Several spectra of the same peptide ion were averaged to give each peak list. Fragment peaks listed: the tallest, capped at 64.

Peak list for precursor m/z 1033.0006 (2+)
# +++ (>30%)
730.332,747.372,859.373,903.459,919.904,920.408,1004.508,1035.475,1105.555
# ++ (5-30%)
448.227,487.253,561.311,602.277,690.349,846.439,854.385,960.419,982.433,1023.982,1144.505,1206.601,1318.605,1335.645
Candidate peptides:
1. IIMEDGAETTTGVGELC[Carbamidomethyl]IR, near certain, 99%
Monoisotopic mass: 2063.9867 Da | Share of listed intensity explained: 92% | Order taken from the database: G6-A7, C17-R19
Ions assigned:
- 448.23: y3
- 487.25: b4
- 561.31: y4
- 602.28: b5
- 690.35: y5
- 730.33: b7
- 747.37: y6
- 846.44: y7
- 854.39: y16^2+
- 859.37: b8
- 903.46: y8
- 919.90: y17^2+
- 920.41: y17^2+ 13C
- 960.42: b9
- 1004.51: y9
- 1023.98: prec-H2O^2+
- 1105.56: y10
- 1144.51: b11-H2O
- 1206.60: y11
- 1318.61: b13
- 1335.65: y12

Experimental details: Sample from Zea mays. Peptide fragmentation: CID.